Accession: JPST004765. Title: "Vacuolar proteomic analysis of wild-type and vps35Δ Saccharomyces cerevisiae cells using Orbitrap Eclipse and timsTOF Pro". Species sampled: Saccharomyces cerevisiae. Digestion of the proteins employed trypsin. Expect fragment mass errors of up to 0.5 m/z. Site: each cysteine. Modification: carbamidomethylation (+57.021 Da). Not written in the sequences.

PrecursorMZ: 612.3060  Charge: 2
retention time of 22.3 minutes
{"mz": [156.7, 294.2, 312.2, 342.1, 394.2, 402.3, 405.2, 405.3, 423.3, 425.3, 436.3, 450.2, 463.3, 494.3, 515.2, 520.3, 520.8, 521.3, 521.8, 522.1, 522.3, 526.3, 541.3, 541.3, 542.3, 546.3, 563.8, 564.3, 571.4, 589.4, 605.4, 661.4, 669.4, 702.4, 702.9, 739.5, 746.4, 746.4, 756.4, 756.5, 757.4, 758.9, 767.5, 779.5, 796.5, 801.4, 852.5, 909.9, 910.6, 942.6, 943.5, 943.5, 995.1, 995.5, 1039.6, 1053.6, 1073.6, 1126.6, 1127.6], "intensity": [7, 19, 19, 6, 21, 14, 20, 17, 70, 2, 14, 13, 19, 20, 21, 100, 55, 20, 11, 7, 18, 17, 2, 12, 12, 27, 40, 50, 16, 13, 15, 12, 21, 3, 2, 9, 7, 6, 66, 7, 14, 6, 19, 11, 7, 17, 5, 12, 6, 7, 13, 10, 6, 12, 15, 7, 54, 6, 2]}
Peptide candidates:
- PSPWSFVEFK	99%
Formula: C61H82N12O15
Precursor error: -3.9 ppm
Intensity explained: 39%
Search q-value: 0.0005
Protein match: SWR1-complex protein 4 (SWC4, P53201)
Position in protein: 75-84
Species: Saccharomyces cerevisiae
Measured neutral mass: 1222.597 Da
Order not shown by the fragments: F9-K10
Peak identities: y2 +FK at 294.2, y3 +E at 423.3, y4 +V at 522.3, y5 +F at 669.4, y6 +S at 756.4, y7 +W at 942.6, y8 +P at 1039.6, y8^2 at 520.3, y9 +S at 1126.6, y9^2 at 563.8, b6 at 702.4, b7 +V at 801.4, y3-H2O at 405.2, b4-H2O at 450.2, y9 iso1 at 1127.6